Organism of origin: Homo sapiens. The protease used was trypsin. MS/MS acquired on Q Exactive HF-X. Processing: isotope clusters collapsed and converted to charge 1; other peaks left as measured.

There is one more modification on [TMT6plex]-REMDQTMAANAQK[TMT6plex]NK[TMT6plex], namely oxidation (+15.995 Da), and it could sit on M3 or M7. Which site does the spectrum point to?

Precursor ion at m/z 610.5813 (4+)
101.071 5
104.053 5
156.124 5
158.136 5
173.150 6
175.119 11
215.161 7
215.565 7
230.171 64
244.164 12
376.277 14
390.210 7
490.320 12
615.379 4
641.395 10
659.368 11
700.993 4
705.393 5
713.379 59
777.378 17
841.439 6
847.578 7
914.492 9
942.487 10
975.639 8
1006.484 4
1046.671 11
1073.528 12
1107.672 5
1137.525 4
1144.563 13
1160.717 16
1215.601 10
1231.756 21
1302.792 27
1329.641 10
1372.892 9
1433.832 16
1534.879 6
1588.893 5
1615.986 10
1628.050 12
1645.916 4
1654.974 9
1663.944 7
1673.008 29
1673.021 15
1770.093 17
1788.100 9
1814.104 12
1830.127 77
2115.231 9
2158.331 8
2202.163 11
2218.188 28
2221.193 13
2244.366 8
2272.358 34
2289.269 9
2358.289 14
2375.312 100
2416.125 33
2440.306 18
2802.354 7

The residue carrying it is M3: [TMT6plex]-REM[Oxidation]DQTMAANAQK[TMT6plex]NK[TMT6plex]. There is a fit between b4 at 777.378, y9 at 1433.832 and y10 at 1534.879 and M3, and none between b4 at 777.378, y9 at 1433.832 and y10 at 1534.879 and M7.

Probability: 0.99
What each peak is: immonium Q = 101.071; immonium M = 104.053; whole tag = 230.171; y1 = 376.277; y2 = 490.320; b4-CH4SO = 713.379; b4 = 777.378; b5-CH4SO = 841.439; y3 = 847.578; b6-CH4SO = 942.487; y4 = 975.639; b6 = 1006.484; y5 = 1046.671; b7-CH4SO = 1073.528; b7 = 1137.525; b8-CH4SO = 1144.563; y6 = 1160.717; b9-CH4SO = 1215.601; y7 = 1231.756; y8 = 1302.792; b10-CH4SO = 1329.641; y9 = 1433.832; y10 = 1534.879; y11-NH3 = 1645.916